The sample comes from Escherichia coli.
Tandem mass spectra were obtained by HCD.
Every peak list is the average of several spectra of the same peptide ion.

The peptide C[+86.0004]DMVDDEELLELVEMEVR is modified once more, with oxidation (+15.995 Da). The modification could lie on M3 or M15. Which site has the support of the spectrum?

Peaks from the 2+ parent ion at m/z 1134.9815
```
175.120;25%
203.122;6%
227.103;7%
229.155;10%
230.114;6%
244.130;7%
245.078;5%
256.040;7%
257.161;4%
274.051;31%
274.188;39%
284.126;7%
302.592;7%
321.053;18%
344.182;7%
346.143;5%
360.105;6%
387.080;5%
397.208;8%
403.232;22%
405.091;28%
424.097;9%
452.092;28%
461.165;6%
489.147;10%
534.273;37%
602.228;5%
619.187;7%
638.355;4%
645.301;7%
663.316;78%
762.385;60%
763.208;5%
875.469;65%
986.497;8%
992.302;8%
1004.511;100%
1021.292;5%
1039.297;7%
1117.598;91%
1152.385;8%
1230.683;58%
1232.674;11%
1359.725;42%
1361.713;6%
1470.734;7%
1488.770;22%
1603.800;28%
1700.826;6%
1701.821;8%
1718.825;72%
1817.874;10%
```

Take y5 at 663.316, y8 at 1004.511 and y9 at 1117.598: this evidence fits M3 and not M15. The site is M3, that is, C[+86.0004]DM[+15.9949]VDDEELLELVEMEVR.

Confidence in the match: 0.99
Fragment ions:
y1	175.120
DE internal	245.078
y2-NH3	257.161
y2	274.188
DDE internal	360.105
y3	403.232
DDEE internal	489.147
y4	534.273
y5-H2O	645.301
y5	663.316
y6	762.385
y7	875.469
y8-H2O	986.497
y8	1004.511
b8	1039.297
y9	1117.598
b9	1152.385
y10	1230.683
y11	1359.725
y12	1488.770
y13	1603.800
y14-H2O	1700.826
y14-H2O M+1	1701.821
y14	1718.825